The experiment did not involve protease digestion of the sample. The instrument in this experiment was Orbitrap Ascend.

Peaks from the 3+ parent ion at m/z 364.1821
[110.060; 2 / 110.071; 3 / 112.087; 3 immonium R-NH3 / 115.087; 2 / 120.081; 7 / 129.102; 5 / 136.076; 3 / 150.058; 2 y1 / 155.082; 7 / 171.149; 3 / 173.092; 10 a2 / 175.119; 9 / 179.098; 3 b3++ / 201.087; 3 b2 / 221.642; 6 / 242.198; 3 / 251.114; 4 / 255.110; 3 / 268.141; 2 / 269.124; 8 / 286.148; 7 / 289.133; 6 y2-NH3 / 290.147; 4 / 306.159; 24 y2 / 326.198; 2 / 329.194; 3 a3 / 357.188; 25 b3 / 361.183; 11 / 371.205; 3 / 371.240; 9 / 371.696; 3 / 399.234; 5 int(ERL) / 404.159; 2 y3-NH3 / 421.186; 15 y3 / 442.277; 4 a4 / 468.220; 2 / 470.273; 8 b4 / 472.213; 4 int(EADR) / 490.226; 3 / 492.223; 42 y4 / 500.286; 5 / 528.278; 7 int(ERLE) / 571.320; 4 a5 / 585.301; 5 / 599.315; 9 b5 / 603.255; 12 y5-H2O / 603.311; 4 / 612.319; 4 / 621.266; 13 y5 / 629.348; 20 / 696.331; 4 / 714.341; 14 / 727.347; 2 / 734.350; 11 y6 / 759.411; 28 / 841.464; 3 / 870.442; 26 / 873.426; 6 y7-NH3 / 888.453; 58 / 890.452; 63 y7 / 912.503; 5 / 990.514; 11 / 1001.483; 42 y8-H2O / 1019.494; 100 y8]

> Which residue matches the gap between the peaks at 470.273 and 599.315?
A difference of 129.042 is observed; it matches glutamate (E), residue mass 129.043.

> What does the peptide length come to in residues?
A total of 9 residues.

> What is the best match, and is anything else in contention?
AERLEADRM
How sure: 0.99
Also possible: none found

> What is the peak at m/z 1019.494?
Assignment for m/z 1019.494: y8, i.e. the last 8 residues (ERLEADRM), charge 1+.

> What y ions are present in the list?
y1, y2, y3, y4, y5, y6, y7 and y8.

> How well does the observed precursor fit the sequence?
Expected m/z 364.1818; deviation +0.7 ppm.